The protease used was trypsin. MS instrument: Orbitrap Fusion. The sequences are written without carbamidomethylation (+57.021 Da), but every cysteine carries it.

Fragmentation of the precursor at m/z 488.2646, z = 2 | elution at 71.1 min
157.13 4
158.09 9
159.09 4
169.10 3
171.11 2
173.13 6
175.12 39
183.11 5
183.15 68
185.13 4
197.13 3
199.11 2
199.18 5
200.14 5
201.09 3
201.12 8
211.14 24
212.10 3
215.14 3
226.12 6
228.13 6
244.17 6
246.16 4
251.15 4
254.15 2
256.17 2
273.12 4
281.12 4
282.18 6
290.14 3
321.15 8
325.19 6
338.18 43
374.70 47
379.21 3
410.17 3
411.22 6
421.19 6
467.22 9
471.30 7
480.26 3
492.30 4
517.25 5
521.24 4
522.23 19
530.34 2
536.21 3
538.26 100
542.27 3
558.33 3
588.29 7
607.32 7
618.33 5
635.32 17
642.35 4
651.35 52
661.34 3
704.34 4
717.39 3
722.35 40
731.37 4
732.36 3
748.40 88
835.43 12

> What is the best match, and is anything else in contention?
GGLPIAEYR
P(correct): 0.99

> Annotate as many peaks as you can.
y4 538.26
y6 748.40
int(LP-CO) 183.15
y5 651.35
y6²⁺ 374.70
y2 338.18
y1 175.12
int(LP) 211.14
y1-NH3 158.09
y3 467.22
y2-NH3 321.15
b4 325.19
b3 228.13
int(PIA) 282.18
int(PIAE) 411.22
a3 200.14
y6-NH3 731.37
int(IA-CO) 157.13
y4-NH3 521.24
int(IA) 185.13
int(AE) 201.09
int(GL) 171.11
Probable second peptide in the scan: AALSLTMDR/2 at m/z 489.26, with b3 256.17, y2 290.14, y3 421.19, y4 522.23, y5 635.32, y6 722.35, y7 835.43